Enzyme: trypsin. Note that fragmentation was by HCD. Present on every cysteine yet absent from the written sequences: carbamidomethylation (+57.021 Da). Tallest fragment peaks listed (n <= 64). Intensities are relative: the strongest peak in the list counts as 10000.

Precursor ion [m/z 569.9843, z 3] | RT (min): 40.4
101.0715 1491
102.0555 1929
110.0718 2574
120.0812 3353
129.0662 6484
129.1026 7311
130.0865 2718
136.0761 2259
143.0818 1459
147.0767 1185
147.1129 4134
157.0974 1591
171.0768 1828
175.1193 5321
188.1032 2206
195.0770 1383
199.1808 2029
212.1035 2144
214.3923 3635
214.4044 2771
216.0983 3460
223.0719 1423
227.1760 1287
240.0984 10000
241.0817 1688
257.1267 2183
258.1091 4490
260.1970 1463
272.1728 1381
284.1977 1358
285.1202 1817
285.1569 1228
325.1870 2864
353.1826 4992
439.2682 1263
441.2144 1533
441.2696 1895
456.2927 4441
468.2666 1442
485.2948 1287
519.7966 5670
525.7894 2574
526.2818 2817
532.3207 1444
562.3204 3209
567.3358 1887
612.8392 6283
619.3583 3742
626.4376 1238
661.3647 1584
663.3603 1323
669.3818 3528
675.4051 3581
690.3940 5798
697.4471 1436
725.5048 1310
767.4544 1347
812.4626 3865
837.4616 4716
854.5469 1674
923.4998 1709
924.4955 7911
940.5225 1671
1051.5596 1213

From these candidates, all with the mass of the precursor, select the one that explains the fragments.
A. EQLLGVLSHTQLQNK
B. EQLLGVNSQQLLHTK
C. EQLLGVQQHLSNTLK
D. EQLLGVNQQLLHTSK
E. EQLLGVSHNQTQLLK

C.

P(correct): 0.99
Explained peaks:
147.1129,y1
260.1970,y2
562.3204,y5
675.4051,y6
812.4626,y7
940.5225,y8
612.8392,y11^2+
669.3818,y12^2+
258.1091,b2
129.1026,y1-H2O
130.0865,y1-NH3
923.4998,y8-NH3
1051.5596,y9-NH3
525.7894,y9-H2O^2+
526.2818,y9-NH3^2+
240.0984,b2-H2O
241.0817,b2-NH3
353.1826,b3-H2O
102.0555,a1
284.1977,internal-LLG
285.1569,internal-GVQ
101.0715,imm(Q)
110.0718,imm(H)
Apparently also in the isolation window: NTSFAYPAIR (2+), giving y1 175.1193, b2 216.0983, y4 456.2927, y5 619.3583, y6 690.3940, y7 837.4616, y8 924.4955